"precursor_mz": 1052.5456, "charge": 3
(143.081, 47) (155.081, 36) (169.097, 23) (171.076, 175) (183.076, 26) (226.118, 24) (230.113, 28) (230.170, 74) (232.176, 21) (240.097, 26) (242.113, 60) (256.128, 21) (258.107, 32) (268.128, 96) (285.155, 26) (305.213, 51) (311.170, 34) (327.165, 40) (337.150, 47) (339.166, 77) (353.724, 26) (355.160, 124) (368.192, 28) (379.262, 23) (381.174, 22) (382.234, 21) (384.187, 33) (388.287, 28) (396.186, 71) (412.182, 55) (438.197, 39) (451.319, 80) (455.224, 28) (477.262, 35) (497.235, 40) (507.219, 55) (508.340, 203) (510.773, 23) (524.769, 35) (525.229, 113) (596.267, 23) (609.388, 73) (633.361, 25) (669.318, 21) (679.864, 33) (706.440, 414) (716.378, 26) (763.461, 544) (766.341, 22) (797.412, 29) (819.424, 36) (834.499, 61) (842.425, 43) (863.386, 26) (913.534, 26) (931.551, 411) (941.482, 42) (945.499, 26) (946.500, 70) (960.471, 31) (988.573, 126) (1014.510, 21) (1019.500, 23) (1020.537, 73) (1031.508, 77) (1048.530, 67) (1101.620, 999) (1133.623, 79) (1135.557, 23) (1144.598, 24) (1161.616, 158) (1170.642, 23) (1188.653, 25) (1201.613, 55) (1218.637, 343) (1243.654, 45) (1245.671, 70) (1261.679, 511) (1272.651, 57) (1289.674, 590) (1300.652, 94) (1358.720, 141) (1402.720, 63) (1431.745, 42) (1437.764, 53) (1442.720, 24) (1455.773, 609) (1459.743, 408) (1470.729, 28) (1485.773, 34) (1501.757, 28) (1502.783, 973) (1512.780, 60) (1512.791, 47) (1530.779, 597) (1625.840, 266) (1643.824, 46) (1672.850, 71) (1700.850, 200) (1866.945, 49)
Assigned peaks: 451.319 y_1 +K(tmtpro), 508.340 y_2 +G, 609.388 y_3 +T, 706.440 y_4 +P, 353.724 y_4^2, 763.461 y_5 +G, 382.234 y_5^2, 834.499 y_6 +A, 931.551 y_7 +P, 988.573 y_8 +G, 1101.620 y_9 +P(ox), 1188.653 y_10 +S, 1245.671 y_11 +G, 1358.720 y_12 +P(ox), 679.864 y_12^2, 1455.773 y_13 +P, 1512.791 y_14 +G, 1625.840 y_15 +P(ox), 1866.945 y_18 +P(ox)GA, 477.262 b_2 +(tmtpro)-GD, 633.361 b_3 +R, 819.424 b_5 +GE, 1048.530 b_8 +TGA, 524.769 b_8^2, 1161.616 b_9 +L, 1218.637 b_10 +G, 1289.674 b_11 +A, 1402.720 b_12 +P(ox), 1459.743 b_13 +G, 1530.779 b_14 +A, 1643.824 b_15 +P(ox), 1700.850 b_16 +G, 913.534 y_7-H2O, 1170.642 y_10-H2O, 1437.764 y_13-H2O, 960.471 b_7-NH3, 1031.508 b_8-NH3, 1144.598 b_9-NH3, 1201.613 b_10-NH3, 1272.651 b_11-NH3, 1442.720 b_13-NH3, 1512.780 b_14-H2O, 1019.500 b_20-NH3^2, 1020.537 a_8, 1133.623 a_9, 1261.679 a_11, 1431.745 a_13, 1502.783 a_14, 1672.850 a_16, 143.081 int(P(ox)G-CO), 155.081 int(GP), 169.097 int(PA), 171.076 int(P(ox)G), 226.118 int(GPA), 230.113 int(TGA), 240.097 int(P(ox)GS-H2O), 242.113 int(GAP(ox)), 256.128 int(GPT), 258.107 int(P(ox)GS), 268.128 int(P(ox)GP), 327.165 int(AGPT), 339.166 int(AP(ox)GP), 355.160 int(P(ox)GAP(ox)), 381.174 int(P(ox)GPP(ox)), 396.186 int(P(ox)GPAG), 412.182 int(P(ox)GAP(ox)G), 438.197 int(P(ox)GPP(ox)G), 525.229 int(P(ox)GPP(ox)GS), 305.213 cleaved tag
Likeliest peptide: (tmtpro)-GDRGETGALGAP(ox)GAP(ox)GPP(ox)GSP(ox)GPAGPTGK(tmtpro) (prob. 0.75)
Measured neutral mass: 3154.615 Da

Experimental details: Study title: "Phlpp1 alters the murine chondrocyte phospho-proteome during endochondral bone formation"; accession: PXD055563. Sample: Mus musculus. Sample conditions: material: chondrocytes; extract: total protein (unenriched); fraction: 10. The peptides come from proteins digested with trypsin. Data were collected on Orbitrap Fusion Lumos.